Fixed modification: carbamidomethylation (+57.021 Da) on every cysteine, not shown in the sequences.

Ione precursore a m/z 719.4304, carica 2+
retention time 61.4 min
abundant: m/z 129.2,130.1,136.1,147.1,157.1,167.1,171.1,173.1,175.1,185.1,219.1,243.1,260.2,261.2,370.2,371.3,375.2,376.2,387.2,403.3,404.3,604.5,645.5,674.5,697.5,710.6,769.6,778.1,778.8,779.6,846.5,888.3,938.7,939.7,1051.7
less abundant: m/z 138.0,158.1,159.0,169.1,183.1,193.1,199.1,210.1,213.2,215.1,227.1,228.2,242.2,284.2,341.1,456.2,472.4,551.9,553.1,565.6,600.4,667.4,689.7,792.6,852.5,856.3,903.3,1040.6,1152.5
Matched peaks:
175.1: y1 +R
938.7: y9
1051.7: y10 +L
604.5: y11^2 +R
387.2: b3 +TER
852.5: b8
157.1: y1-H2O
456.2: y4-NH3
213.2: b2-H2O
472.4: a4
370.2: b3-NH3 or b7^2
710.6: parent-H2O^2
939.7: y9 13C
Call: TERLPAALIQGLR, very high
Modifications: none | Chemical formula: C63H112N20O18 | Monoisotopic mass: 1436.8463 Da | Mass error: -0.1 ppm | From protein: 6-phosphogluconate dehydrogenase, decarboxylating (gnd, A0QYE7) | Position in protein: 444-456 | Taxon: Mycolicibacterium smegmatis

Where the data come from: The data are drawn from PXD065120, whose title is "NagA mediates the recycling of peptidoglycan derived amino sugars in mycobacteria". The sample was taken from Mycolicibacterium smegmatis. The sample: material: whole cells; medium: Middlebrook 7H9; time: mid-exponential phase (OD600 0.8); genotype: wild type. The protease used was trypsin. Instrument | Orbitrap Fusion. MS2 resolution: low (0.5 m/z tolerance).